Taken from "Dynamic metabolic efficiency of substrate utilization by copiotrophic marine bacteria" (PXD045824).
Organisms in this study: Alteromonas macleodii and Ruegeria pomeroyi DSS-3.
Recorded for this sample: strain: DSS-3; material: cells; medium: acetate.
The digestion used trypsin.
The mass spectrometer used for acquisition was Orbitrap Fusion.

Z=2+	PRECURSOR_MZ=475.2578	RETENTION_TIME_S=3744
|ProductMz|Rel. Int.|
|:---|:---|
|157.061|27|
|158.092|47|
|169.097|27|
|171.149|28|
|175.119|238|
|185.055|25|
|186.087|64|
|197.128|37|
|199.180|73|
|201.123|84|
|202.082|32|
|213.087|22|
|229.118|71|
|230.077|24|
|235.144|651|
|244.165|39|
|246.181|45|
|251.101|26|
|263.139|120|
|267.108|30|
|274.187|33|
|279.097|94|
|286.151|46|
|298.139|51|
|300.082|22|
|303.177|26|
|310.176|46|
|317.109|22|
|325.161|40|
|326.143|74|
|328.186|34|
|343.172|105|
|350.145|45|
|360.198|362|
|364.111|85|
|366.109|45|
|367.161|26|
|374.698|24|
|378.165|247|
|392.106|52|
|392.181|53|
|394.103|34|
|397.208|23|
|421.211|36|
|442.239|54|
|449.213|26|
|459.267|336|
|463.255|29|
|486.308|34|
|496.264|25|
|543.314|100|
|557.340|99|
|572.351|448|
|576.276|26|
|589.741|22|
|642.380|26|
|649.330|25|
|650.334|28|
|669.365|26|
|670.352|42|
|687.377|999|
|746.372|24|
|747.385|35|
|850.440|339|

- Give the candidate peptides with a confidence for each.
  VYDLVGQR, 0.99

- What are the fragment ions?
  175.119 (y1 +R), 303.177 (y2 +Q), 360.198 (y3 +G), 459.267 (y4 +V), 572.351 (y5 +L), 687.377 (y6 +D), 850.440 (y7 +Y), 263.139 (b2 +VY), 378.165 (b3 +D), 158.092 (y1-17), 286.151 (y2-17), 343.172 (y3-17), 442.239 (y4-17), 669.365 (y6-18), 670.352 (y6-17), 235.144 (a2), 186.087 (internal GQ), 201.123 (internal DL-28), 229.118 (internal DL), 251.101 (internal YD-28), 279.097 (internal YD), 328.186 (internal DLV), 392.181 (internal YDL)

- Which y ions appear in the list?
  y1, y2, y3, y4, y5, y6 and y7.

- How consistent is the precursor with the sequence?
  The error is -1.9 ppm, given a calculated m/z of 475.2587.